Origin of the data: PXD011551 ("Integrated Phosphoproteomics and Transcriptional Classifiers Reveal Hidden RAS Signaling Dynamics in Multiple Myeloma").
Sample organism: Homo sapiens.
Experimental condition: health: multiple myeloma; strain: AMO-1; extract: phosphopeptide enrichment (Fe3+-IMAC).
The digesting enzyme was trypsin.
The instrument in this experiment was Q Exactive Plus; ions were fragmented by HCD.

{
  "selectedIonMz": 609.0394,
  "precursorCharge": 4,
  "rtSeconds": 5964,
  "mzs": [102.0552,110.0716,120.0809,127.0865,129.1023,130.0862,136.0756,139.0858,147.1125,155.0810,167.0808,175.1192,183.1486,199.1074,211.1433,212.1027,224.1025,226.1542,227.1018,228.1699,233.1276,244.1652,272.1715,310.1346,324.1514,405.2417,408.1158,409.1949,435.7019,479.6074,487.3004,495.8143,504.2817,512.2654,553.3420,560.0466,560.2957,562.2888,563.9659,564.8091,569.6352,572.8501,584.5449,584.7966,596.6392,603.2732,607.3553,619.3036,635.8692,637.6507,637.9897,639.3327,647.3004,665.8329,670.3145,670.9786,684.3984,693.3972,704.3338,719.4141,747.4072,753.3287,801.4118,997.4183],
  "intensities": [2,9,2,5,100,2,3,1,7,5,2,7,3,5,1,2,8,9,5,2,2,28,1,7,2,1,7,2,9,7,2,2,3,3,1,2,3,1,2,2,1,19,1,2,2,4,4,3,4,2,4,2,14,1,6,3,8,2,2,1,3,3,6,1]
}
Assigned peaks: 110.0716: immonium H; 175.1192: y1; 324.1514: b5²⁺; 409.1949: b3; 435.7019: b8-H3PO4²⁺; 487.3004: y9-NH3²⁺; 495.8143: y9²⁺; 553.3420: y5; 572.8501: y11²⁺; 584.5449: p-H3PO4⁴⁺; 584.7966: p-H3PO4⁴⁺+i; 607.3553: y12-H3PO4²⁺; 619.3036: a5; 635.8692: y13-H3PO4²⁺; 647.3004: b5; 684.3984: y14-H3PO4²⁺
Matches:
- HRDTHPGS[+79.9663]PGS[+79.9663]PGPALRPLPAR - 0.90
Chemical formula: C98H159N35O34P2
Calculated monoisotopic mass: 2432.1264 Da
Intensity explained: 24%
Cleavages seen: 6 of 21
Species: Homo sapiens
Neutral mass: 2432.128 Da